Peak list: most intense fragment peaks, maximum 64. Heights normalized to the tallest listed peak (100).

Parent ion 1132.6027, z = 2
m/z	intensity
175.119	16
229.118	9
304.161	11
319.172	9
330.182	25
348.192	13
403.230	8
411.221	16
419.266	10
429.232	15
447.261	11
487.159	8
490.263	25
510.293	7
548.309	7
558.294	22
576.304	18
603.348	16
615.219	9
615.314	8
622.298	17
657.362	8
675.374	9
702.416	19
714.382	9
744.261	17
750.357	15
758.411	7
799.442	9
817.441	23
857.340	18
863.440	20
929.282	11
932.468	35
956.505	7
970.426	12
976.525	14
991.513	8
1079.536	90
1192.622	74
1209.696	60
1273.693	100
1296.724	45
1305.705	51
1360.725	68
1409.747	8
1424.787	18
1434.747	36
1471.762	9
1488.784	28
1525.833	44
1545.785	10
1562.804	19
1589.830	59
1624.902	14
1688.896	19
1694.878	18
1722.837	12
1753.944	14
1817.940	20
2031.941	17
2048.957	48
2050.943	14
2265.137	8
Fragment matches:
| m/z | ion |
|---|---|
| 1273.693 | y12 |
| 1360.725 | y13 |
| 1209.696 | y12-CH4SO |
| 1589.830 | y15 |
| 1296.724 | y13-CH4SO |
| 1525.833 | y15-CH4SO |
| 1488.784 | y14 |
| 330.182 | b3-H2O |
| 558.294 | b5-H2O |
| 1817.940 | y17 |
| 863.440 | y8 |
| 1688.896 | y16 |
| 576.304 | b5 |
| 1424.787 | y14-CH4SO |
| 622.298 | y6 |
| 175.119 | y1 |
| 750.357 | y7 |
| 429.232 | internal SLVE |
| 976.525 | y9 |
| 1624.902 | b15-H2O |
| 1753.944 | y17-CH4SO |
| 348.192 | b3 |
| 447.261 | b4 |
| 419.266 | a4 |
| 675.374 | b6 |
| 319.172 | y3 |
| 799.442 | y8-CH4SO |
| 1471.762 | y14-NH3 |
| 657.362 | b6-H2O |
| 991.513 | b9 |
| 548.309 | a5 |
| 758.411 | b7-H2O |
Putative peptide: FSLVEVTQSPSLLLQGM(+15.99)VGSR (99%)
Chemical formula: C99H166N26O32S
Monoisotopic mass: 2263.1882 Da
Precursor error: +1.2 ppm
Share of listed intensity explained: 53%
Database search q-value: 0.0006
From protein: Phosphoribosylformylglycinamidine synthase (purL, A0A330GIM3)
Protein's organism: Enterobacter cloacae
Precursor neutral mass: 2263.191 Da

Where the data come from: Taxon: Enterobacter cloacae. The sample: strain: ATCC 23355; material: cell lysate; extract: streptavidin enrichment of click-labelled proteins. The protease used was trypsin. Source instrument: Q Exactive Plus. Fragment peaks have been charge-reduced to 1+ wherever their charge could be determined.